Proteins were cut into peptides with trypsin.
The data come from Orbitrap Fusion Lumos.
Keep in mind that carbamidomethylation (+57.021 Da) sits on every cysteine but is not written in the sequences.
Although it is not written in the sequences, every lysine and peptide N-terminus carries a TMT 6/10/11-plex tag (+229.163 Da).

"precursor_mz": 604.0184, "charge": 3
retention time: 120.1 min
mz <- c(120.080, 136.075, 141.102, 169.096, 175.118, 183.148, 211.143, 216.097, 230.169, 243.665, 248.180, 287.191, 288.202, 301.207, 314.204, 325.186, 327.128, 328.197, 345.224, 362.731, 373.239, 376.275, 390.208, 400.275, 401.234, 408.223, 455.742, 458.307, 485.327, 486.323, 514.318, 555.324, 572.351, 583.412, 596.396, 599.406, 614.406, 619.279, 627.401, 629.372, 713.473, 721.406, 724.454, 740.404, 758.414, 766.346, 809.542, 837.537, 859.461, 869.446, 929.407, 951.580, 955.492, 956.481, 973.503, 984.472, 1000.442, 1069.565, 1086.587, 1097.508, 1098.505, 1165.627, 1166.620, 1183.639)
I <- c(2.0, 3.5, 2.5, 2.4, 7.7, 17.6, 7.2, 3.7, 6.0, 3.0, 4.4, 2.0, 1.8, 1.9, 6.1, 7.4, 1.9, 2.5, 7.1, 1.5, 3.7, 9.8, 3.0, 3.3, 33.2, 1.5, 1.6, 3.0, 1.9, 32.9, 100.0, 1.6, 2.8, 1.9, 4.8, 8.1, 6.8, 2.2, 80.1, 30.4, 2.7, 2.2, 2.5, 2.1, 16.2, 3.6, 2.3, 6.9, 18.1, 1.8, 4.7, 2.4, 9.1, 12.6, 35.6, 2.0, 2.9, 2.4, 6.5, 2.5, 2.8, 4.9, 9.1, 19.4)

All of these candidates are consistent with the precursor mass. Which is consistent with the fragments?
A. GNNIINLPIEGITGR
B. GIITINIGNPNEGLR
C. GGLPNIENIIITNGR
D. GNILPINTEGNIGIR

Answer D: GNILPINTEGNIGIR.

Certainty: confident
Peak annotations: 175.118 = y1+ | 288.202 = y2+ | 345.224 = y3+ | 458.307 = y4+ | 572.351 = y5+ | 629.372 = y6+ | 758.414 = y7+ | 859.461 = y8+ | 973.503 = y9+ | 1086.587 = y10+ | 1183.639 = y11+ | 287.191 = b1+ | 401.234 = b2+ | 514.318 = b3+ | 627.401 = b4+ | 724.454 = b5+ | 837.537 = b6+ | 951.580 = b7+ | 328.197 = y3-NH3+ | 555.324 = y5-NH3+ | 740.404 = y7-H2O+ | 955.492 = y9-H2O+ | 956.481 = y9-NH3+ | 1069.565 = y10-NH3+ | 1165.627 = y11-H2O+ | 1166.620 = y11-NH3+ | 373.239 = a2+ | 486.323 = a3+ | 599.406 = a4+ | 809.542 = a6+ | 183.148 = internal-LP-CO | 211.143 = internal-LP | 216.097 = internal-NT | 325.186 = internal-PIN | 230.169 = tag ion